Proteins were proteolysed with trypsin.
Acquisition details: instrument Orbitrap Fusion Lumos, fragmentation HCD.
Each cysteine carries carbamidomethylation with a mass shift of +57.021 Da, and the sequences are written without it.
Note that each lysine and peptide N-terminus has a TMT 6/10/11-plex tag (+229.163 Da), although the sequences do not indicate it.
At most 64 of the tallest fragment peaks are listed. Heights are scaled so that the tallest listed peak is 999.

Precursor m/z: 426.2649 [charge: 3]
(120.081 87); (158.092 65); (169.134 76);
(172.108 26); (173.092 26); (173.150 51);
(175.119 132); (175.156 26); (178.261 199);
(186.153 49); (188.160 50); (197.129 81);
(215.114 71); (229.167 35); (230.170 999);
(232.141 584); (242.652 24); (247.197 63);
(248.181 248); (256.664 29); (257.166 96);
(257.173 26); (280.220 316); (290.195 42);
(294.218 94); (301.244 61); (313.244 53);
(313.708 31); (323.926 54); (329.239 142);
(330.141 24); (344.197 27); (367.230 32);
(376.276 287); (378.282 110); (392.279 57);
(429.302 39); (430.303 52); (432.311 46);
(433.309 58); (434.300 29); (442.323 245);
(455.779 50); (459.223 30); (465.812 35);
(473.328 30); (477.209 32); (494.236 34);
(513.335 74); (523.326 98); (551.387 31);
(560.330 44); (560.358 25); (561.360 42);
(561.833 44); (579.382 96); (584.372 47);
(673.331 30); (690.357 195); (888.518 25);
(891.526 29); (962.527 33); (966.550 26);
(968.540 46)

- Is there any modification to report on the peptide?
  No, nothing to report.

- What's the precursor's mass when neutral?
  1275.773 Da; that is (m/z − 1.00728) times 3.

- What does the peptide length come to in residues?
  It contains 7 residues.

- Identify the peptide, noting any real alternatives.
  1) KPVFDGR [99%]

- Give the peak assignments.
  120.081 (immonium F) | 158.092 (y(1)-NH3) | 175.119 (y(1)) | 215.114 (y(2)-NH3) | 230.170 (tag ion) | 232.141 (y(2)) | 294.218 (b(1)++) | 330.141 (y(3)-NH3) | 344.197 (internal-PVF) | 392.279 (b(3)++) | 459.223 (internal-PVFD) | 465.812 (b(4)++) | 477.209 (y(4)-NH3) | 494.236 (y(4)) | 523.326 (b(5)++) | 673.331 (y(6)-NH3) | 690.357 (y(6))

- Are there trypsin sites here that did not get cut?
  Missed sites: 0.

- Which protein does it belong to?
  Protein argonaute-2 (Ago2, A0A9J7GUR3), residues 93 to 99.

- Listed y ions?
  y1, y2, y4 and y6.